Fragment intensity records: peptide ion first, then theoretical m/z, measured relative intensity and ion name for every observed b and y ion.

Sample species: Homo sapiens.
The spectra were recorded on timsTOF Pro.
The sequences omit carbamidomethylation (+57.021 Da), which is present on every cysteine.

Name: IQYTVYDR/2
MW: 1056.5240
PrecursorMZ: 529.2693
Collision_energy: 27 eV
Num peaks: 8
242.15 30 b2
290.15 5 y2
405.21 24 b3
453.21 21 y3
552.28 36 y4
653.33 39 y5
816.39 100 y6
944.45 16 y7

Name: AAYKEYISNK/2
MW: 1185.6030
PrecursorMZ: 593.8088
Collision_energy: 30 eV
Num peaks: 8
306.14 51 b3
348.19 100 y3
563.28 18 b5
624.34 98 y5
726.35 22 b6
753.38 61 y6
881.47 45 y7
1044.54 76 y8

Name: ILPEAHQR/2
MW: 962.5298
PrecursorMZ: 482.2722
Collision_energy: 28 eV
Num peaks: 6
303.18 39 y2
440.24 50 y3
511.27 65 y4
640.32 24 y5
737.37 100 y6
850.45 35 y7

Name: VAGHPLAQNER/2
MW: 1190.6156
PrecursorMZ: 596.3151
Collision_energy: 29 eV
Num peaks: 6
365.19 74 b4
462.25 20 b5
617.30 32 y5
827.44 100 y7
964.50 7 y8
1092.55 16 y10

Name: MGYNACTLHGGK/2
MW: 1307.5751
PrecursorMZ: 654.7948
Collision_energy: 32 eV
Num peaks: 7
352.13 92 b3
466.18 65 b4
612.35 35 y6
697.24 100 b6
772.38 52 y7
843.41 50 y8
957.46 55 y9

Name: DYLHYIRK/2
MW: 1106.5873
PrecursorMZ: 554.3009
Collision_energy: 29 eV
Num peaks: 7
279.10 59 b2
416.30 78 y3
529.24 39 b4
579.36 100 y4
692.30 66 b5
716.42 97 y5
829.50 56 y6

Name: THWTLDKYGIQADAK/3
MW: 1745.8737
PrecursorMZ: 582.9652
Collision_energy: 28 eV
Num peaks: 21
239.11 100 b2
404.21 63 y4
425.19 72 b3
441.73 47 b7 2+
526.24 83 b4
532.27 12 y5
554.79 57 y10 2+
608.31 77 b10 2+
611.33 29 y11 2+
639.32 61 b5
645.36 53 y6
661.85 99 y12 2+
672.34 53 b11 2+
702.38 27 y7
754.35 35 b6
754.89 53 y13 2+
865.44 76 y8
882.45 68 b7
993.54 32 y9
1108.56 72 y10
1221.65 52 y11

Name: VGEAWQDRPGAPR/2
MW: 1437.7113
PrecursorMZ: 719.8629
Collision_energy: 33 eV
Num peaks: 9
497.28 25 y5
543.26 54 b5
653.38 67 y6
671.31 100 b6
786.34 11 b7
896.47 56 y8
942.44 66 b8
1167.55 11 b11
1264.61 30 b12